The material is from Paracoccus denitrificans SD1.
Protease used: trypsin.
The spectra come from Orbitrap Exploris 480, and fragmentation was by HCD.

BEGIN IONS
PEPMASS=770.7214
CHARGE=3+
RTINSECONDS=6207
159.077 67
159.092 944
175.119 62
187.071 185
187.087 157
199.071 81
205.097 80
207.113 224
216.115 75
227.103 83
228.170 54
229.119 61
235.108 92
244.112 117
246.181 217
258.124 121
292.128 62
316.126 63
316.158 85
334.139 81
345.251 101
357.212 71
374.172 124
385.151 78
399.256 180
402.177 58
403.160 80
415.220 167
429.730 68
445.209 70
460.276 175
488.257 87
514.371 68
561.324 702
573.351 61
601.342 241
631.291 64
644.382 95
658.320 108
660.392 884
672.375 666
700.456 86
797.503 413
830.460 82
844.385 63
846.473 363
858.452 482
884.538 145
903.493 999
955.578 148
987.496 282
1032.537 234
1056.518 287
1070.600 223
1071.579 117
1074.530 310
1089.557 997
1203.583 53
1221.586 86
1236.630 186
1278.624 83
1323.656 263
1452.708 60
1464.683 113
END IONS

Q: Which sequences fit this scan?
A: KVEMLAWESFGEGWVTDVVK
Est. probability: 0.99

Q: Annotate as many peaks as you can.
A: 246.181 -> y(2), 345.251 -> y(3), 460.276 -> y(4), 561.324 -> y(5), 660.392 -> y(6), 846.473 -> y(7), 903.493 -> y(8), 1032.537 -> y(9), 1089.557 -> y(10), 1236.630 -> y(11), 1323.656 -> y(12), 1452.708 -> y(13), 228.170 -> b(2), 357.212 -> b(3), 488.257 -> b(4), 601.342 -> b(5), 672.375 -> b(6), 858.452 -> b(7), 429.730 -> b(7)^2+, 987.496 -> b(8), 1074.530 -> b(9), 1221.586 -> b(10), 1278.624 -> b(11), 1464.683 -> b(13), 1056.518 -> b(9)-H2O, 1203.583 -> b(10)-H2O, 644.382 -> a(6), 830.460 -> a(7), 159.077 -> internal GE-CO, 187.071 -> internal GE, 205.097 -> internal FG, 207.113 -> internal SF-CO, 229.119 -> internal VE, 235.108 -> internal SF, 258.124 -> internal AW, 292.128 -> internal SFG, 316.126 -> internal WE, 334.139 -> internal FGE, 374.172 -> internal EML, 385.151 -> internal WES-H2O, 403.160 -> internal WES, 415.220 -> internal VTDV, 445.209 -> internal EMLA, 159.092 -> immonium W
Probably co-isolated: YSPEFMGSDNLDASPWLILR/3 at m/z 771.04, with 175.119 -> y(1), 514.371 -> y(4), 797.503 -> y(6), 884.538 -> y(7), 955.578 -> y(8), 1070.600 -> y(9)